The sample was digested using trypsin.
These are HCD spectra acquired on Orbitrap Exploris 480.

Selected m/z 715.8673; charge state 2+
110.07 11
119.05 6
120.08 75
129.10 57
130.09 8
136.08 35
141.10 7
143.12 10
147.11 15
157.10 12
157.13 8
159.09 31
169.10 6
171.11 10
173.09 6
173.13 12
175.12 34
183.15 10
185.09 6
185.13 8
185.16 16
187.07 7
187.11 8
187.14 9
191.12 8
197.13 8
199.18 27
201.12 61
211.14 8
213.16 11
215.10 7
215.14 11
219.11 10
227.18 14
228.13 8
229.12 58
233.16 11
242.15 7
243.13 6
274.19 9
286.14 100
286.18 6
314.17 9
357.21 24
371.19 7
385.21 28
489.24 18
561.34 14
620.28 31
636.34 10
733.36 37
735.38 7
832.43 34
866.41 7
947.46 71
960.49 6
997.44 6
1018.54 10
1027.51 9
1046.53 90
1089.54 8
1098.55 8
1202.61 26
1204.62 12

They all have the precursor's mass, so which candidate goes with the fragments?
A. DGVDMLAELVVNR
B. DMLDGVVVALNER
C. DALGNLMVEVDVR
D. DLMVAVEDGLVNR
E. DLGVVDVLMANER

The answer is E, DLGVVDVLMANER.

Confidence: near certain
Ions assigned: 129.10 int. GV-CO, 143.12 int. LG-CO, 157.10 int. GV, 171.11 int. LG, 175.12 y1, 185.16 int. VL-CO, 187.11 int. VD-CO, 201.12 a2, 213.16 int. VL, 215.10 int. VD, 229.12 b2, 286.14 b3, 314.17 int. VVD, 357.21 a4, 371.19 int. GVVD, 385.21 b4, 489.24 y4, 620.28 y5, 733.36 y6, 832.43 y7, 947.46 y8, 1046.53 y9, 1202.61 y11